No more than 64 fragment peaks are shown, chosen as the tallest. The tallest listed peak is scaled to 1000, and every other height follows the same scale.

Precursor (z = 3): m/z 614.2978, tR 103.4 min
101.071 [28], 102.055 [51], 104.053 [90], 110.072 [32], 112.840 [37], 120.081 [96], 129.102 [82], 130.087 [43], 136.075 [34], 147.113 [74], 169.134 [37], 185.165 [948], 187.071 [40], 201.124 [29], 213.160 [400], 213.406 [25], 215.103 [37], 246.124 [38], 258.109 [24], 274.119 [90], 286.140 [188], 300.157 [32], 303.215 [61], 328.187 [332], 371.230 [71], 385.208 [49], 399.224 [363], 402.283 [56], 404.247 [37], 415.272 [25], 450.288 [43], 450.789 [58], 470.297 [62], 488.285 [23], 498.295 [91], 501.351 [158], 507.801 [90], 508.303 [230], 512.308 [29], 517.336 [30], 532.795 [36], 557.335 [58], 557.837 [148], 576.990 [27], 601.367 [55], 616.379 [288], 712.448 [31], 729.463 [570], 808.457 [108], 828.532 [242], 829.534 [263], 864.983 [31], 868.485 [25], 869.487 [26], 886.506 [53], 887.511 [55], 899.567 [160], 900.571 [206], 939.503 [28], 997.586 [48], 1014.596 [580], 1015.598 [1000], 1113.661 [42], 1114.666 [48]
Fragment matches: {"147.113": "y1", "404.247": "y4", "517.336": "y5", "808.457": "y8", "939.503": "y9", "274.119": "b2", "129.102": "y1-H2O", "130.087": "y1-NH3", "201.124": "y2-NH3", "246.124": "a2", "101.071": "imm(Q)", "102.055": "imm(E)", "104.053": "imm(M)", "120.081": "imm(F)"}
Match: SWIEEQEMGSFLSVAK [90%]
PTMs: none; Chemical formula: C82H125N19O27S; Intensity explained: 10%; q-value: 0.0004; From protein: Cytosol aminopeptidase (Lap3, Q9CPY7); Residues: 238-253; Species: Mus musculus; Observed mass: 1839.872 Da

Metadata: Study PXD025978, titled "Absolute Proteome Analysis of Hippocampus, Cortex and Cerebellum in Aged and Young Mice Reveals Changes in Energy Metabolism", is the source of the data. The origin of the sample is Mus musculus. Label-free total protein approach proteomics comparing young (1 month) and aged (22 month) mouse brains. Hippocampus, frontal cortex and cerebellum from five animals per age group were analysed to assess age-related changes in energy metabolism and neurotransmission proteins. Sample details: strain: C57BL/10J; extract: SDS lysate, MED FASP LysC and trypsin digest. Peptides were generated by digestion with trypsin. The instrument was Q Exactive HF, and the fragmentation method was HCD.